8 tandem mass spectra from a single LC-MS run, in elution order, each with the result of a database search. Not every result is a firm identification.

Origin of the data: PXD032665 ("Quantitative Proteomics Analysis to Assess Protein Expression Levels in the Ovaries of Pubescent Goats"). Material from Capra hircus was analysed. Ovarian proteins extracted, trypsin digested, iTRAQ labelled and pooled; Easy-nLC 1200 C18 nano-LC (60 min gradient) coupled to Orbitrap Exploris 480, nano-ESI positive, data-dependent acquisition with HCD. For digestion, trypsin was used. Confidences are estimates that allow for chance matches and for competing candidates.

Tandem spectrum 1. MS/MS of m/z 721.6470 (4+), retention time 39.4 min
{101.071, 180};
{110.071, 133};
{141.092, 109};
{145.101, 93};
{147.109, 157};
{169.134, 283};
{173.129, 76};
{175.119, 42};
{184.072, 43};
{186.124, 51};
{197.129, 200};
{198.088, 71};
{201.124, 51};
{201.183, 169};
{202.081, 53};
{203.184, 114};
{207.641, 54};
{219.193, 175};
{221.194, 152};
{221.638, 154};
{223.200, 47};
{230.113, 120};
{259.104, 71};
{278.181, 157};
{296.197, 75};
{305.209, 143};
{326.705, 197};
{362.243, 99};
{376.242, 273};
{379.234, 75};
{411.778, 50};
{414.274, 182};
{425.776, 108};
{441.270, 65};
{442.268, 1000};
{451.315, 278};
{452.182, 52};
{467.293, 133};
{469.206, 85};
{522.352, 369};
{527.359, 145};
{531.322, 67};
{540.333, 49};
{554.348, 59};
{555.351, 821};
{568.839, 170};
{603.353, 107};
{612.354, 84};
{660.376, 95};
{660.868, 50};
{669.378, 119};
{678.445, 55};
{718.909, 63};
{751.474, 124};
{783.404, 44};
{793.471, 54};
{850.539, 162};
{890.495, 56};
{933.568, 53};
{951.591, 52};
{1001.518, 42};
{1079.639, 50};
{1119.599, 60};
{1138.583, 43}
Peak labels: 451.315 = y1 | 522.352 = y2 | 678.445 = y4 | 793.471 = y5 | 890.495 = y6 | 1119.599 = y8 | 442.268 = b1 | 221.638 = b1^2 | 555.351 = b2 | 278.181 = b2^2 | 326.705 = b3^2 | 751.474 = b4 | 376.242 = b4^2 | 850.539 = b5 | 425.776 = b5^2 | 951.591 = b6 | 1079.639 = b7 | 540.333 = b7^2 | 568.839 = b8^2 | 612.354 = b9^2 | 669.378 = b10^2 | 718.909 = b11^2 | 1001.518 = y7-NH3 | 933.568 = b6-H2O | 467.293 = b6-H2O^2 | 531.322 = b7-H2O^2 | 603.353 = b9-H2O^2 | 660.376 = b10-H2O^2 | 660.868 = b10-NH3^2 | 414.274 = a1 | 527.359 = a2 | 169.134 = int. PV-CO | 173.129 = int. VT-CO | 184.072 = int. SN-H2O | 197.129 = int. PV | 201.124 = int. VT | 202.081 = int. SN | 230.113 = int. TQ | 259.104 = int. GSN | 296.197 = int. PVV | 101.071 = Imm-Q | 110.071 = Imm-H | 305.209 = tag ion
Possible identities:
  [iTRAQ8plex]-HIPVVTQGSNVQSLTQD[Dehydrated]DGVAK[iTRAQ8plex] (0.80)

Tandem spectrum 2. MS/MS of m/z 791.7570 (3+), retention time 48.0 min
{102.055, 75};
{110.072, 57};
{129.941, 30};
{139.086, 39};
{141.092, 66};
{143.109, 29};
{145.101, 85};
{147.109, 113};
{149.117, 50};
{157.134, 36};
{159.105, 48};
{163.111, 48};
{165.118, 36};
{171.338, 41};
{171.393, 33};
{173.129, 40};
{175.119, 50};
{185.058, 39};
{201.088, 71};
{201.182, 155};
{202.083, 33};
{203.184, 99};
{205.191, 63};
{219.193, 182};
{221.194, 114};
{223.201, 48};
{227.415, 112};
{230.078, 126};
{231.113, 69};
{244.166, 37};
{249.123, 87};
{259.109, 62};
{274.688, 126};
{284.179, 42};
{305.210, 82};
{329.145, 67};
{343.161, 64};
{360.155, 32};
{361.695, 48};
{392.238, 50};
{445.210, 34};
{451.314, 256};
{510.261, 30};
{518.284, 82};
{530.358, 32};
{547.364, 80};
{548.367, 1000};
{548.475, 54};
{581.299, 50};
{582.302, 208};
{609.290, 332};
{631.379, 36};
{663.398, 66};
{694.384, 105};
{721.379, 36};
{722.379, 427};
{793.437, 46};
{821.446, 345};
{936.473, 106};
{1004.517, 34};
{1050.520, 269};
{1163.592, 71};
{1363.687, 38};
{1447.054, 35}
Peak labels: 451.314 = y1 | 548.367 = y2 | 274.688 = y2^2 | 663.398 = y3 | 392.238 = b1 | 609.290 = b3 | 722.379 = b4 | 821.446 = b5 | 936.473 = b6 | 1050.520 = b7 | 1163.592 = b8 | 1363.687 = b10 | 530.358 = y2-H2O | 581.299 = a3 | 694.384 = a4 | 201.088 = int. AE | 202.083 = int. N[Deamidated]N-CO | 230.078 = int. N[Deamidated]N | 231.113 = int. FT-H2O | 249.123 = int. FT | 329.145 = int. VN[Deamidated]N | 343.161 = int. N[Deamidated]NL | 102.055 = Imm-E | 305.210 = tag ion
Possible identities:
  [iTRAQ8plex]-SGC[Carbamidomethyl]IVN[Deamidated]NLAEFTVDPK[iTRAQ8plex] (0.95)
Modified residues: an iTRAQ 8-plex tag on the N-terminus, carbamidomethylation on C3, deamidation on N6 and an iTRAQ 8-plex tag on K16; Precursor mass error: -0.7 ppm

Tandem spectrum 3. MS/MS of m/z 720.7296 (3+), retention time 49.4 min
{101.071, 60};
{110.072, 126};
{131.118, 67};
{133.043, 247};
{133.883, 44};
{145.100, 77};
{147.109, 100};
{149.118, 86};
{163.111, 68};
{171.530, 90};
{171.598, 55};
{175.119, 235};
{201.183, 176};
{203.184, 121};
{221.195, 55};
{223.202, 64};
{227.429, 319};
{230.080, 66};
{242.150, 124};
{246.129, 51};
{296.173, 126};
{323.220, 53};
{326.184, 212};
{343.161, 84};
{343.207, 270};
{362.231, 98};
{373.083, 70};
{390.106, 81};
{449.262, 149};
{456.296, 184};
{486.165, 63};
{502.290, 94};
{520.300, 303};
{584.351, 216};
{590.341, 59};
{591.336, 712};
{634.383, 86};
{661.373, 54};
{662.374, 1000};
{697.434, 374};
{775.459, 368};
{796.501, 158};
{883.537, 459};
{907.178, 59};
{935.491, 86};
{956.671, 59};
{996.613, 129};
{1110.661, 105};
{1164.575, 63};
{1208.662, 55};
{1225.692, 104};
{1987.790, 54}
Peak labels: 175.119 = y1 | 343.207 = y3 | 456.296 = y4 | 584.351 = y5 | 697.434 = y6 | 796.501 = y7 | 883.537 = y8 | 996.613 = y9 | 1110.661 = y10 | 1225.692 = y11 | 362.231 = b1 | 449.262 = b2 | 520.300 = b3 | 591.336 = b4 | 662.374 = b5 | 775.459 = b6 | 935.491 = b7 | 1164.575 = b9 | 326.184 = y3-NH3 | 1208.662 = y11-NH3 | 502.290 = b3-H2O | 634.383 = a5 | 242.150 = int. LQ | 343.161 = int. N[Deamidated]NL | 390.106 = int. C[Carbamidomethyl]N[Deamidated]N | 101.071 = Imm-Q | 133.043 = Imm-C(cam)
Possible identities:
  [iTRAQ8plex]-GSAAALC[Carbamidomethyl]N[Deamidated]NLSVLQLPAR (0.70)
  [iTRAQ8plex]-GSAAALC[Carbamidomethyl]NN[Deamidated]LSVLQLPAR (0.20)

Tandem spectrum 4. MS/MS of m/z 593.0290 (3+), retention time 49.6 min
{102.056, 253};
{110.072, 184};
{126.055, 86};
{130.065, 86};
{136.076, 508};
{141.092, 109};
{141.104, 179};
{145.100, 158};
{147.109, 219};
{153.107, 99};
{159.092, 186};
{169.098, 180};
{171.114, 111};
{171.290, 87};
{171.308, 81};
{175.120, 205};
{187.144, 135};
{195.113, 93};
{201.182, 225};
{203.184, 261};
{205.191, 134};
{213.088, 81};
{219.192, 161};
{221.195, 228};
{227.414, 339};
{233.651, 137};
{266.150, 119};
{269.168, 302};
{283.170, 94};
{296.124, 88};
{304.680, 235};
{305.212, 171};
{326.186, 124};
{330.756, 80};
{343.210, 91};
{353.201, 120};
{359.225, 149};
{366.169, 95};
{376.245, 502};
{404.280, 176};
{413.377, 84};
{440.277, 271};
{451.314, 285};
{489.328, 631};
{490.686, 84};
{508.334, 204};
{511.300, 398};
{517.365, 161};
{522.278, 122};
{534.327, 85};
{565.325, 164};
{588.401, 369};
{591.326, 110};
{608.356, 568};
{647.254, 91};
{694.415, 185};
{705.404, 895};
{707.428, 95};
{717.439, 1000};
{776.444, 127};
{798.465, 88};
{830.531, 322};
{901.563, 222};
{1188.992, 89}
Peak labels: 175.120 = y1 | 343.210 = y3 | 511.300 = y5 | 608.356 = y6 | 304.680 = y6^2 | 705.404 = y7 | 353.201 = y7^2 | 776.444 = y8 | 376.245 = b1 | 489.328 = b2 | 588.401 = b3 | 717.439 = b4 | 830.531 = b5 | 901.563 = b6 | 326.186 = y3-NH3 | 591.326 = y6-NH3 | 141.104 = int. AP-CO | 169.098 = int. AP | 171.114 = int. AV | 195.113 = int. PP | 266.150 = int. APP | 102.056 = Imm-E | 305.212 = tag ion
Possible identities:
  [iTRAQ8plex]-ALVELAVAPPPAPAR with an M+1 precursor (0.99)
Modified residues: an iTRAQ 8-plex tag on the N-terminus

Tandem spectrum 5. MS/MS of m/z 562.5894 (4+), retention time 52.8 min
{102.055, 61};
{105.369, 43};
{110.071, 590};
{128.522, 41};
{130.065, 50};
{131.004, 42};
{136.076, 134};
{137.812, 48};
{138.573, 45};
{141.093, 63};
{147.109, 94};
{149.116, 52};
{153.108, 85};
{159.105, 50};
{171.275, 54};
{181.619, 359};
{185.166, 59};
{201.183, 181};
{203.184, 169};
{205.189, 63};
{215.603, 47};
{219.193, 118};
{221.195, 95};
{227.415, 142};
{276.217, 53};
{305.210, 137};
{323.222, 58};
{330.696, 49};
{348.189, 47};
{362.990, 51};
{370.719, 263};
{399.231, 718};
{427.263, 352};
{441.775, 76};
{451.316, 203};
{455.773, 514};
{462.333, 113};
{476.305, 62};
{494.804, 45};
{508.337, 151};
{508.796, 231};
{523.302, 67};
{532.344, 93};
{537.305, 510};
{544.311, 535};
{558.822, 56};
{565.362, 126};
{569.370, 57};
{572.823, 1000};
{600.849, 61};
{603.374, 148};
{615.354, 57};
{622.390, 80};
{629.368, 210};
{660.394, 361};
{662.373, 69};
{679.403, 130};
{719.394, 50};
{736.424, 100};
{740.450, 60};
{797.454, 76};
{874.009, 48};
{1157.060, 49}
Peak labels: 451.316 = y1 | 565.362 = y2 | 679.403 = y3 | 603.374 = b3 | 797.454 = b4 | 399.231 = b4^2 | 455.773 = b5^2 | 537.305 = b6^2 | 572.823 = b7^2 | 629.368 = b8^2 | 662.373 = y3-NH3 | 348.189 = int. LYA | 110.071 = Imm-H | 136.076 = Imm-Y | 305.210 = tag ion
Possible identities:
  [iTRAQ8plex]-GLQH[Carbamidomethyl]LYALVLVNNK[iTRAQ8plex] (0.45)

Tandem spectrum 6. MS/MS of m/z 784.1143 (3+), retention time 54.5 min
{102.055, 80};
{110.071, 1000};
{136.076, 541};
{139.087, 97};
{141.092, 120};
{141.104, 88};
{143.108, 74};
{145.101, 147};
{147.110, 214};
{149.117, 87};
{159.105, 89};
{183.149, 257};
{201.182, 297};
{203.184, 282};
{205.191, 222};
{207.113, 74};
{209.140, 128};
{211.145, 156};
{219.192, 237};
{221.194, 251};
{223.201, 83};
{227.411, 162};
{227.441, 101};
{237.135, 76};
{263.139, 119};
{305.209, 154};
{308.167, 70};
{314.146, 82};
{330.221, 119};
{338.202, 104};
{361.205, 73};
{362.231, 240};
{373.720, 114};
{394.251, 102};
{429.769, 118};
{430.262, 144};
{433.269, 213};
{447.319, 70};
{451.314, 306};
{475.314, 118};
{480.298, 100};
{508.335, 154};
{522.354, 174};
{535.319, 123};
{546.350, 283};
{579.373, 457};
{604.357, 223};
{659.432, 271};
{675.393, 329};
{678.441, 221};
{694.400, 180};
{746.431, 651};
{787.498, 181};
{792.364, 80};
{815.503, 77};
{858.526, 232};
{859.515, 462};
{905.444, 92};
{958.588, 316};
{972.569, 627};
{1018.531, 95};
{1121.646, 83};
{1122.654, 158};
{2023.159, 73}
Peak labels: 451.314 = y1 | 508.335 = y2 | 579.373 = y3 | 678.441 = y4 | 815.503 = y5 | 362.231 = b1 | 475.314 = b2 | 604.357 = b3 | 675.393 = b4 | 746.431 = b5 | 859.515 = b6 | 958.588 = b7 | 1121.646 = b8 | 447.319 = a2 | 209.140 = int. HV-CO | 237.135 = int. HV | 263.139 = int. VY | 308.167 = int. AHV | 102.055 = Imm-E | 110.071 = Imm-H | 136.076 = Imm-Y | 305.209 = tag ion | 1122.654 = b8 isotope
Possible identities:
  [iTRAQ8plex]-GLEAALVYVENAHVAGK[iTRAQ8plex] with an M+1 precursor (0.85)
  [iTRAQ8plex]-GLEAALVYVEN[Deamidated]AHVAGK[iTRAQ8plex] (0.10)
Modified residues: an iTRAQ 8-plex tag on the N-terminus and an iTRAQ 8-plex tag on K17

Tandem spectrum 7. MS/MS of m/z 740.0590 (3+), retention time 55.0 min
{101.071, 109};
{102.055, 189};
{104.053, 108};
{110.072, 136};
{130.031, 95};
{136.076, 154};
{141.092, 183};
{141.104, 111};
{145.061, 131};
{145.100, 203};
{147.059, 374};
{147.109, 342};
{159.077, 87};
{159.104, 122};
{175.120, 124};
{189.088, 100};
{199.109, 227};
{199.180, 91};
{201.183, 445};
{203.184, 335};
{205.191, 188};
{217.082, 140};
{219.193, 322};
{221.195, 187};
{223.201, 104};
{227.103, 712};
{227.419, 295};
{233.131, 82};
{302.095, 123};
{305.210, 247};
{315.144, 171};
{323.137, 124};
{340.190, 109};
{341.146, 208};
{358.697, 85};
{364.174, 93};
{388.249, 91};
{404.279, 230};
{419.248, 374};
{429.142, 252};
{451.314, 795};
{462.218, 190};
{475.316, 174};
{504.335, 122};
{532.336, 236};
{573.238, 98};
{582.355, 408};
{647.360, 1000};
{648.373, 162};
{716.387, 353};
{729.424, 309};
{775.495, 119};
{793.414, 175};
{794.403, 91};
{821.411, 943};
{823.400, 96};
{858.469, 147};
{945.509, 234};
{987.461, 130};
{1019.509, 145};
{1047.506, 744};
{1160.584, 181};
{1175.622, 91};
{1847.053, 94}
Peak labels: 451.314 = y1 | 582.355 = y2 | 729.424 = y3 | 858.469 = y4 | 945.509 = y5 | 419.248 = b1 | 532.336 = b2 | 647.360 = b3 | 821.411 = b4 | 1047.506 = b6 | 1160.584 = b7 | 504.335 = a2 | 793.414 = a4 | 1019.509 = a6 | 102.055 = Imm-E | 104.053 = Imm-M | 305.210 = tag ion
Possible identities:
  [iTRAQ8plex]-NLDC[Propionamide]PELISEFMK[iTRAQ8plex] (0.90)
Modified residues: an iTRAQ 8-plex tag on the N-terminus, propionamide on C4 and an iTRAQ 8-plex tag on K13; Precursor mass error: -3.7 ppm

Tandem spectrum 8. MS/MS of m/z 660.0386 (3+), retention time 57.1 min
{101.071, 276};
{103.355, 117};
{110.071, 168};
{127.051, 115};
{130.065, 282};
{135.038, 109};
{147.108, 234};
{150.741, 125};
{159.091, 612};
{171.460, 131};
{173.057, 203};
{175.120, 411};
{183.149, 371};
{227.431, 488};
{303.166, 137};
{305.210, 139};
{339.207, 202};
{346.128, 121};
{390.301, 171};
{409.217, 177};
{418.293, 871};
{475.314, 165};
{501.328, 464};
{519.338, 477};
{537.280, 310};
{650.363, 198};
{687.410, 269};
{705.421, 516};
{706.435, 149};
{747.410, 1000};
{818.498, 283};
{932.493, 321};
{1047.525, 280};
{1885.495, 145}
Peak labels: 175.120 = y1 | 409.217 = y3 | 537.280 = y4 | 650.363 = y5 | 747.410 = y6 | 932.493 = y8 | 1047.525 = y9 | 418.293 = b1 | 519.338 = b2 | 705.421 = b3 | 818.498 = b4 | 501.328 = b2-H2O | 687.410 = b3-H2O | 390.301 = a1 | 173.057 = int. N[Deamidated]G | 101.071 = Imm-Q | 159.091 = Imm-W | 305.210 = tag ion
Possible identities:
  [iTRAQ8plex]-ITWLLN[Deamidated]GQPIQYAR (0.90)
Modified residues: an iTRAQ 8-plex tag on the N-terminus and deamidation on N6; Precursor mass error: -2.6 ppm